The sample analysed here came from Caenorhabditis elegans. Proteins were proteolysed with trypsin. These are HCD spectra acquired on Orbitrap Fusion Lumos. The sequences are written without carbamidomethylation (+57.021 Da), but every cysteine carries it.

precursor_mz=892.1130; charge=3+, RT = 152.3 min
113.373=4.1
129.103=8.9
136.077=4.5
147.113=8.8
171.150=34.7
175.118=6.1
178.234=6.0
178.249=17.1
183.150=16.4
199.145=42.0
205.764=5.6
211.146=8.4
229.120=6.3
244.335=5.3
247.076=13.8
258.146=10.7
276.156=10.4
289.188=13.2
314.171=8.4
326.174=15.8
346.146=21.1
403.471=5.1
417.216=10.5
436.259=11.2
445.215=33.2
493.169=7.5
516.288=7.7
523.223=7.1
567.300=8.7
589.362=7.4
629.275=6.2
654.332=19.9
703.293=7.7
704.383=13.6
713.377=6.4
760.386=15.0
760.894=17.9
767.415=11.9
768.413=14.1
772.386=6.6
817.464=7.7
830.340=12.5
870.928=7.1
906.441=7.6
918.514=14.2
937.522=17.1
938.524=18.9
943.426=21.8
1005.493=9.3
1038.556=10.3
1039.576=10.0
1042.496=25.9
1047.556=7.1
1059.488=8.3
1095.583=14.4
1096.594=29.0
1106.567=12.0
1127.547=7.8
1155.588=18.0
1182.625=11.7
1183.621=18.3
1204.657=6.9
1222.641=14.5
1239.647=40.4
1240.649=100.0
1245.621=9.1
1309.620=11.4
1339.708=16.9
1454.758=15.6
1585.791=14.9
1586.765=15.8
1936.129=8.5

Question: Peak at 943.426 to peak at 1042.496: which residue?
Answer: That is a gap of 99.070, so it matches valine (V) (residue mass 99.068).

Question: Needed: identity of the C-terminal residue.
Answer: Residue: lysine (K).

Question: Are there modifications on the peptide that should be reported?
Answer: Yes. Mods: oxidation on M13.

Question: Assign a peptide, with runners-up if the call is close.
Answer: YKEMDYIVLPIDM[+15.9949]ETIDTLVEK 0.99

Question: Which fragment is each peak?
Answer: y1 at 147.113; y2 at 276.156; y5 at 589.362; y6 at 704.383; y7 at 817.464; y8 at 918.514; y9 at 1047.556; y11 at 1309.620; y13^2+ at 760.386; b6 at 830.340; b7 at 943.426; b8 at 1042.496; b9 at 1155.588; y1-18 at 129.103; y2-18 at 258.146; y11-64 at 1245.621; immonium Y at 136.077; y13^2+ iso1 at 760.894
Probable co-eluting peptide: VVMDVGSGTGILSMFAAK, charge 2, m/z 891.96; its peaks: b2 at 199.145; y3 at 289.188; y4 at 436.259; b4 at 445.215; y5 at 567.300; y6 at 654.332; y7 at 767.415; y9 at 937.522; y11 at 1095.583; y12 at 1182.625; y13 at 1239.647